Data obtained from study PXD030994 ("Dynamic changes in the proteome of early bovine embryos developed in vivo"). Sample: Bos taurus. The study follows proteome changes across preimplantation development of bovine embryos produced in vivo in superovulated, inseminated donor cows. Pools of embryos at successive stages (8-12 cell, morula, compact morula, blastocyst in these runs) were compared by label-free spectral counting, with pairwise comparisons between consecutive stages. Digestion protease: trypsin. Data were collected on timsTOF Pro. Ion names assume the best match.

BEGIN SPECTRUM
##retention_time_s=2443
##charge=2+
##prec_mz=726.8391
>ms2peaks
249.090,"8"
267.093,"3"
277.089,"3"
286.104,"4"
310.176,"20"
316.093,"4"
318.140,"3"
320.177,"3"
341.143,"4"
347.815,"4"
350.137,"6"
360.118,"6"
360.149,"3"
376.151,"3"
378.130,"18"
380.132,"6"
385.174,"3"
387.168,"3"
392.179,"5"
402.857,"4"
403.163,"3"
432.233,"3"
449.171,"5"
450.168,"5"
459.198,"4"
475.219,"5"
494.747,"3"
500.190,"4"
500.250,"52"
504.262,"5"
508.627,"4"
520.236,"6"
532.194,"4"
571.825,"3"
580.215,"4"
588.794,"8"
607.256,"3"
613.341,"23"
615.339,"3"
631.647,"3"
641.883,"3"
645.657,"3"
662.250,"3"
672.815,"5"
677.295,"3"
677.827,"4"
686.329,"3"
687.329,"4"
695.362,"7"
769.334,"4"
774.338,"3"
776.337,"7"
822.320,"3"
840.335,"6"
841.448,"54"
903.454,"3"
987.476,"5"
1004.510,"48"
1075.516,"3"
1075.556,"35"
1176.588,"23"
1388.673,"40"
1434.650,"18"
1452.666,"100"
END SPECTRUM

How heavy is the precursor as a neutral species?
Neutral mass: 1451.664 Da; formula: (m/z − 1.00728) × 2.

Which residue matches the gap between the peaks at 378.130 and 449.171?
Delta = 71.041; match: alanine (A) (residue mass 71.037).

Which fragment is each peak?
| m/z | ion |
|---|---|
| 249.090 | a2 |
| 277.089 | b2 |
| 350.137 | a3 |
| 360.118 | b3-H2O |
| 378.130 | b3 |
| 392.179 | YDL internal |
| 449.171 | b4 |
| 500.250 | y4 |
| 588.794 | y10++ |
| 613.341 | y5 |
| 776.337 | b7-CH4SO |
| 822.320 | b7-H2O |
| 840.335 | b7 |
| 841.448 | y7 |
| 987.476 | y8-NH3 |
| 1004.510 | y8 |
| 1075.556 | y9 |
| 1176.588 | y10 |
| 1452.666 | p |

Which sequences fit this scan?
  M(+15.99)ETAYDLISHTR	0.99